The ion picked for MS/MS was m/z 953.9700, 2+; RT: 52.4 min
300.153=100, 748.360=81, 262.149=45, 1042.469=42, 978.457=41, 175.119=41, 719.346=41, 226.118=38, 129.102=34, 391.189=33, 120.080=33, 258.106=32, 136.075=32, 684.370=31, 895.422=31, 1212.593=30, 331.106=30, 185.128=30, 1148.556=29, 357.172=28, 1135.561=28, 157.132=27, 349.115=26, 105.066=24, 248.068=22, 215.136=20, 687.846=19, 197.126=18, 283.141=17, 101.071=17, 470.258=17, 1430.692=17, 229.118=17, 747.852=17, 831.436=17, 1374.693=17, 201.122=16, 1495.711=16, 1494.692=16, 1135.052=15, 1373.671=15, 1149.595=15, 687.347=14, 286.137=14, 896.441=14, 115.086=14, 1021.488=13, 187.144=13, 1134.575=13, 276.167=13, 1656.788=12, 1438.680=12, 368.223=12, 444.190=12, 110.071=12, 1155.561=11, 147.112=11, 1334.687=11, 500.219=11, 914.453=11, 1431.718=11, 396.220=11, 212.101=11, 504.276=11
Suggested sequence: ALDLGPQGIM(+15.99)FPM(+15.99)IESR
P(correct): 99%
Other contenders: none close
Monoisotopic mass: 1905.9329 Da
Intensity explained: 53%
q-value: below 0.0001
Observed mass: 1905.925 Da
Fragment ions: Imm-Q = 101.071 | Imm-F = 120.080 | a2 = 157.132 | y1 = 175.119 | b2 = 185.128 | internal-LD-CO = 201.122 | internal-PQ = 226.118 | internal-LD = 229.118 | y2 = 262.149 | internal-GPQ = 283.141 | internal-DLG = 286.137 | b3 = 300.153 | y3 = 391.189 | internal-LGPQ = 396.220 | b5 = 470.258 | y4 = 504.276 | y12-CH4SO++ = 687.347 | y12-CH4SO++ iso1 = 687.846 | y12++ = 719.346 | y13++ = 747.852 | y6 = 748.360 | y7-CH4SO = 831.436 | y7 = 895.422 | y8 = 1042.469 | y9 = 1155.561 | y10 = 1212.593 | y13 = 1494.692

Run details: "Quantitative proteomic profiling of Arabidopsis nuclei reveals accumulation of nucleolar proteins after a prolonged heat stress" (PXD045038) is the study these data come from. The sample originates from Arabidopsis thaliana. Protein cleavage by trypsin. The instrument was Q Exactive Plus.